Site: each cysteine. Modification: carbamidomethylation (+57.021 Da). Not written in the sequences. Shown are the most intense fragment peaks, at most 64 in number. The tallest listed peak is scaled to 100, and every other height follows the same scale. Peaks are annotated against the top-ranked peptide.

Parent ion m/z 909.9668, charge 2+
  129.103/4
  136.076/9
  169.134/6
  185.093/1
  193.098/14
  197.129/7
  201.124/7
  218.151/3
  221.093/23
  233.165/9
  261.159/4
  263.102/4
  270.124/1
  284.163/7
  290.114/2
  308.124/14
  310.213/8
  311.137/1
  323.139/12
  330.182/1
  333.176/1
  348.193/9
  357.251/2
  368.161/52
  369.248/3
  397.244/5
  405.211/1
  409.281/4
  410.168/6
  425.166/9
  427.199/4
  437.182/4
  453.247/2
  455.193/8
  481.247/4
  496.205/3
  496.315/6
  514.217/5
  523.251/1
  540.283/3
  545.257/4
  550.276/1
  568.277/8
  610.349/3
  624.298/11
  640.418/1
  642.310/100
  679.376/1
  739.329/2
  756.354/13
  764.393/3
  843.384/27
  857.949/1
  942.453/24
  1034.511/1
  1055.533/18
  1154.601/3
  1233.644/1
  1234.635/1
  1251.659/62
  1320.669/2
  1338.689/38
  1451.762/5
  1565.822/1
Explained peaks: 218.151 y2 +AK, 333.176 y3 +D, 545.257 y5 +PD, 642.310 y6 +P, 756.354 y7 +N, 843.384 y8 +S, 942.453 y9 +V, 1055.533 y10 +I, 1154.601 y11 +V, 1251.659 y12 +P, 1338.689 y13 +S, 1451.762 y14 +I, 221.093 b2 +GY, 368.161 b3 +F, 481.247 b4 +I, 568.277 b5 +S, 764.393 b7 +PV, 129.103 y1-H2O, 201.124 y2-NH3, 624.298 y6-H2O, 739.329 y7-NH3, 1233.644 y12-H2O, 1234.635 y12-NH3, 1320.669 y13-H2O, 193.098 a2, 453.247 a4, 540.283 a5, 169.134 int PV-CO, 185.093 int SP, 197.129 int PV, 233.165 int FI-CO, 261.159 int FI, 284.163 int SPV, 310.213 int PVI, 311.137 int YF, 330.182 int FIS-H2O, 348.193 int FIS, 397.244 int ISPV, 409.281 int PVIV, 425.166 int PPDD, 496.205 int PPDDA, 496.315 int PVIVS, 136.076 immonium Y
Ranked matches:
1) GYFISPVIVSNPPDDAK, 0.99
Chemical formula: C84H127N19O26; Calculated mass: 1817.9200 Da; Error: -0.5 ppm; Share of listed intensity explained: 87%; Bonds covered: 13 of 16; Observed mass: 1817.919 Da; Order not shown by the fragments: G1-Y2, P13-D14, A16-K17

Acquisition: The sample was taken from Verticillium dahliae JR2. Sample details: strain: JR2; material: mycelium; medium: simulated xylem medium; time: 2 days; extract: GFP pull-down eluate. Digested with trypsin. Acquisition was done on Q Exactive HF. The peak lists were processed by MaxQuant, which moves fragments of known charge to their 1+ m/z.